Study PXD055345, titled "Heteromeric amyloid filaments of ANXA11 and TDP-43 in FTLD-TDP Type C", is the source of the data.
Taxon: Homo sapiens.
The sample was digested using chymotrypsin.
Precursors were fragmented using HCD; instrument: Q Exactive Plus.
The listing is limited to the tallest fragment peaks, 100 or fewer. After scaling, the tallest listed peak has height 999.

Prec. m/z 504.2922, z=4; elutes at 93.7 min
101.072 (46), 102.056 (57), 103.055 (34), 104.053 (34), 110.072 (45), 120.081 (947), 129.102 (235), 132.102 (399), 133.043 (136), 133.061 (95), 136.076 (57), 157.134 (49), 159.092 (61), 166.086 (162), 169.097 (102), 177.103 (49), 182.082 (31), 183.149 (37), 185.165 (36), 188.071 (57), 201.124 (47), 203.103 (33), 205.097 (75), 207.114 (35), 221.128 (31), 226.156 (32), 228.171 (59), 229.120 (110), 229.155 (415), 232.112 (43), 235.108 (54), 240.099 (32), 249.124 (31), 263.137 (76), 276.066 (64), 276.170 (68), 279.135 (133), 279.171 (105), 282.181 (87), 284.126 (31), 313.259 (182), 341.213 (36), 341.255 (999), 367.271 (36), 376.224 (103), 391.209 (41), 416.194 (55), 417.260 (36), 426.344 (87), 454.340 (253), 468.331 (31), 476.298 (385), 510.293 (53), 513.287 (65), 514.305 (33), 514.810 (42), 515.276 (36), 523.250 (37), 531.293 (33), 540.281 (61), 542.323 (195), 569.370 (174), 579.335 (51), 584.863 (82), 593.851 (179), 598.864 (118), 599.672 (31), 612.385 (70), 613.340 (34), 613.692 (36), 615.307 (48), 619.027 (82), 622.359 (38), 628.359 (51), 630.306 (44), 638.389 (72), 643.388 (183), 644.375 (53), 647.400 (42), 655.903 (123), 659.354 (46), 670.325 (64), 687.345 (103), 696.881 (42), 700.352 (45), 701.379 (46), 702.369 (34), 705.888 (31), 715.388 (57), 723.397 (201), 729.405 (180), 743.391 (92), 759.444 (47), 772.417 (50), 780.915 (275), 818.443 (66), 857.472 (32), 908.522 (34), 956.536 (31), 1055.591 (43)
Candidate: K(me3)GIIDC(cam)VVRIPKEQGFL
How sure: weak
Observed mass: 2013.140 Da
Annotation: 341.255 (b3); 120.081 (immonium F); 132.102 (y1); 780.915 (y13^2+); 454.340 (b4); 723.397 (y12^2+); 542.323 (b9^2+); 643.388 (y11^2+); 313.259 (a3); 729.405 (b6); 593.851 (y10^2+); 569.370 (b5); 133.043 (immonium C(cam)); 598.864 (b10^2+); 229.120 (internal ID); 279.171 (y2); 687.345 (internal PKEQGF); 426.344 (a4); 205.097 (internal GF); 638.389 (b11-18^2+); 818.443 (y7); 276.066 (internal DC(cam)); 540.281 (internal PKEQG); 228.171 (b2); 102.056 (immonium E); 628.359 (b16^3+); 579.335 (b15^3+); 177.103 (internal GF-28); 201.124 (internal ID-28); 101.072 (immonium Q); 515.276 (internal C(cam)VVR); 226.156 (internal PK); 468.331 (internal VVRI)